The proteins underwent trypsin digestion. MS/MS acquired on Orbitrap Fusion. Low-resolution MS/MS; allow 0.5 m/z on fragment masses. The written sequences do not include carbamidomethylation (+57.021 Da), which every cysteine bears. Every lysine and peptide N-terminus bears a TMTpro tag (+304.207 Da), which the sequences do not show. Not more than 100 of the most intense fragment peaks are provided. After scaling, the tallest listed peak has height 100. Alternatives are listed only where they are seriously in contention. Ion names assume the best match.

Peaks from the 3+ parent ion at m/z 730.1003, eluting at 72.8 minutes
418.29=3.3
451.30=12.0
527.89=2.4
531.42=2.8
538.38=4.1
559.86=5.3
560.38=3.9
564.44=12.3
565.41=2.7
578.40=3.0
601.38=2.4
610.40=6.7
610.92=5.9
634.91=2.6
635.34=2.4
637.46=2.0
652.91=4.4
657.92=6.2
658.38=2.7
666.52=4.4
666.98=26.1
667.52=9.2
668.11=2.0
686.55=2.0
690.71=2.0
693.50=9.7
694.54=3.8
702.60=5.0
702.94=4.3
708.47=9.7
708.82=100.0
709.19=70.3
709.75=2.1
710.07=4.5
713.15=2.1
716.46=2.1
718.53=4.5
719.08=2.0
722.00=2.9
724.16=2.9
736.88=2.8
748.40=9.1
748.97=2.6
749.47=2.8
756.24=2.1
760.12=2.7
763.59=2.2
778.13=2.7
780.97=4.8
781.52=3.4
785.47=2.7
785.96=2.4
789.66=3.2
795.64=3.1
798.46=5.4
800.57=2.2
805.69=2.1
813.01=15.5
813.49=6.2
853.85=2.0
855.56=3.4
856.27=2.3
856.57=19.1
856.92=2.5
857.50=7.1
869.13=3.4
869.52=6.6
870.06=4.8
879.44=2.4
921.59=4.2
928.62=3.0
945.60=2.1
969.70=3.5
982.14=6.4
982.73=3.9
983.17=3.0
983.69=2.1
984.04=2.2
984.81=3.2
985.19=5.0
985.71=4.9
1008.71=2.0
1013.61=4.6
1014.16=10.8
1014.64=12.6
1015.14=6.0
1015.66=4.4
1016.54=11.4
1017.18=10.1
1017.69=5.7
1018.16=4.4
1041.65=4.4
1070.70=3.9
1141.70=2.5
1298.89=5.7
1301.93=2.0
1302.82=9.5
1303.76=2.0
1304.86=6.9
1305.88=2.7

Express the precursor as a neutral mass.
2187.279 Da, i.e. (m/z − 1.00728) × 3.

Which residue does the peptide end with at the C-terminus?
Lysine [K].

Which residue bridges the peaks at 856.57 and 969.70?
The interval measures 113.13 and matches leucine or isoleucine (L/I), residue mass 113.08.

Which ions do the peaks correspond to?
* 451.30 = y1
* 564.44 = y2
* 565.41 = y2 13C
* 652.91 = y8++
* 666.98 = b6++
* 693.50 = y3
* 694.54 = y3 13C
* 748.40 = b7++
* 813.01 = b8++
* 856.57 = y4
* 969.70 = y5
* 1070.70 = y6
* 1141.70 = y7
* 1304.86 = y8
* 1305.88 = y8 13C

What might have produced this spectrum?
KM[+15.9949]YATIYELK
Match confidence: confident

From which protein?
Lipocalin 2 (LCN2, H9H4D4), residues 109 to 118; the same sequence is also encoded elsewhere (other genes: 1).

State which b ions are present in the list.
b6, b7 and b8.